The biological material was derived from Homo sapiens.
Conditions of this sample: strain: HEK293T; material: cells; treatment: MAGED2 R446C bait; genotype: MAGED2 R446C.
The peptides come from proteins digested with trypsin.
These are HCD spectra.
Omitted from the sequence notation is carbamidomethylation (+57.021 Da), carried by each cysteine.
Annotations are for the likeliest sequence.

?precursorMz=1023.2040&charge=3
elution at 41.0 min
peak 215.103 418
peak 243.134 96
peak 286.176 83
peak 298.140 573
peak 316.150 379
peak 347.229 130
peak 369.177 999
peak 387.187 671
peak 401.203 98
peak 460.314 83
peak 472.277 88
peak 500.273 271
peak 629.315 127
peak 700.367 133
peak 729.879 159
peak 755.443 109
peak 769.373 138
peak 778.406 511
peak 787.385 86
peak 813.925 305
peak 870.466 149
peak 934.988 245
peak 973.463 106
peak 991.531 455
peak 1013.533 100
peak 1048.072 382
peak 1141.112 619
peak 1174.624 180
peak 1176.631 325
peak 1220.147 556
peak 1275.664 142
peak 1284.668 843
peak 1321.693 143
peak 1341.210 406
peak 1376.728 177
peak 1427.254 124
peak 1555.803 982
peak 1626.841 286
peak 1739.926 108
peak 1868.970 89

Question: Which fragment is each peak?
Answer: 215.103: b2; 243.134: int(IE); 286.176: int(TAI); 298.140: b3-H2O; 316.150: b3; 347.229: y3; 369.177: b4-H2O; 387.187: b4; 401.203: int(AIES); 460.314: y4; 472.277: a5; 500.273: b5; 629.315: b6; 729.879: y12++; 755.443: y7; 769.373: b8-H2O; 778.406: y13++; 787.385: b8; 813.925: y14++; 870.466: y15++; 934.988: y16++; 973.463: b9; 991.531: y17++; 1048.072: y18++; 1141.112: y19++; 1174.624: y10; 1176.631: y20++; 1220.147: y21++; 1275.664: y22-H2O++; 1284.668: y22++; 1321.693: y11; 1341.210: y23++; 1376.728: y24++; 1427.254: y25++; 1555.803: y13; 1626.841: y14; 1739.926: y15; 1868.970: y16

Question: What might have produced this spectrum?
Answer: DVTAIESAWLLELAPHFYQQGTHLSLK - 0.99

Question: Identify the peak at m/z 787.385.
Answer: The ion at m/z 787.385 is b8, corresponding to the first 8 residues (DVTAIESA), charge 1+.

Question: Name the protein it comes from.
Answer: Probable ATP-dependent RNA helicase DHX35 (DHX35, Q9H5Z1), residues 668 to 694.

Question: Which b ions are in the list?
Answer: b2, b3, b4, b5, b6, b8 and b9.